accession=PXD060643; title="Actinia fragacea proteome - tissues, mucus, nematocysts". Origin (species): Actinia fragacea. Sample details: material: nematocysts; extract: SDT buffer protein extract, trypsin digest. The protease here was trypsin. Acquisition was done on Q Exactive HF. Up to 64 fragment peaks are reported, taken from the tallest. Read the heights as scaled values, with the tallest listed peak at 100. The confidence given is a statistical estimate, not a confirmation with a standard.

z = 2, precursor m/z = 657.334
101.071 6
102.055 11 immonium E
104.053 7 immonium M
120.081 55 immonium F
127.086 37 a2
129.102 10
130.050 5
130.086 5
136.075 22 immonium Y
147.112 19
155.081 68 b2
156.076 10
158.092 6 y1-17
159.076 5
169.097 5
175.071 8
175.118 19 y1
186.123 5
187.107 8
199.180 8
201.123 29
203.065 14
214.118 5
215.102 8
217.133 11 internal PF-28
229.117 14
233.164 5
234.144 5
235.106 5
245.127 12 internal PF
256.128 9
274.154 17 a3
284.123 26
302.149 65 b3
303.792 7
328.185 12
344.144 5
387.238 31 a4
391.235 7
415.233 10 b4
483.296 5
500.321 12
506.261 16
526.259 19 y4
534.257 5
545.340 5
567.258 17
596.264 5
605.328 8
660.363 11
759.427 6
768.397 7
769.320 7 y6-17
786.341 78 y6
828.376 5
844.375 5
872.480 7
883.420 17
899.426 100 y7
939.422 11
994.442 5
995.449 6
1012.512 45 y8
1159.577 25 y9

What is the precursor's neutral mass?
Computed: 1312.653 Da. Method: (m/z − 1.00728) × 2.

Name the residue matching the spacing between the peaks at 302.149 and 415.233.
Peak-to-peak difference 113.084; matches leucine or isoleucine (L/I), residue mass 113.084.

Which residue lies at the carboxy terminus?
The residue is arginine (R).

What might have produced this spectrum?
1. GPFLLEMSTYR | 0.99
Probable second peptide in the scan: DSVEDYVDLMK/2 at m/z 657.30, with 147.112 y1, 203.065 b2, 391.235 y3, 506.261 y4, 605.328 y5, 768.397 y6, 883.420 y7